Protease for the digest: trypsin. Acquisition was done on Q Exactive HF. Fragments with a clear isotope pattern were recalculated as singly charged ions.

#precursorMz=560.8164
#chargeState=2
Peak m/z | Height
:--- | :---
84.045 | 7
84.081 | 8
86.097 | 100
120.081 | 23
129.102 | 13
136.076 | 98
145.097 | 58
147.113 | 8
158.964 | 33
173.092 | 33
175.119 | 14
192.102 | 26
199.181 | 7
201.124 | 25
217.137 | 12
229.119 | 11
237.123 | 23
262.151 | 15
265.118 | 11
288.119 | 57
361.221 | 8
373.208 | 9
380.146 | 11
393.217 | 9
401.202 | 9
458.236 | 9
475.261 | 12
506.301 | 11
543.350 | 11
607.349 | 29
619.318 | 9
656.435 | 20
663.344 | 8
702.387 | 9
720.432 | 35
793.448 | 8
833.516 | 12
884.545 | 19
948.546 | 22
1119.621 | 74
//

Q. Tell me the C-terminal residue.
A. The residue is lysine (K).

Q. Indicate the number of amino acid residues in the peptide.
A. 10 amino acid residues.

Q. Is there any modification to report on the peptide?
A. Yes, this peptide carries oxidation on M8.

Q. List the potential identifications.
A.
  TADILTLM(ox)VK | secure, 99%

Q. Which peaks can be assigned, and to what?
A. 84.081 [immonium K-NH3]; 86.097 [immonium L/I]; 129.102 [y1-H2O+]; 145.097 [a2+]; 147.113 [y1+]; 173.092 [b2+]; 201.124 [int DI-CO]; 229.119 [int DI]; 288.119 [b3+]; 373.208 [a4+]; 393.217 [y3+]; 401.202 [b4+]; 475.261 [int LTLM(ox)]; 506.301 [y4+]; 543.350 [y5-CH4SO+]; 607.349 [y5+]; 656.435 [y6-CH4SO+]; 720.432 [y6+]; 833.516 [y7+]; 884.545 [y8-CH4SO+]; 948.546 [y8+]

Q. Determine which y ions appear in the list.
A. y1, y3, y4, y5, y6, y7 and y8.

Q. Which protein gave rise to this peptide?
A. ABC uptake transporter, substrate-binding protein (NVIE_028050, A0A060HUG7), residues 184 to 193.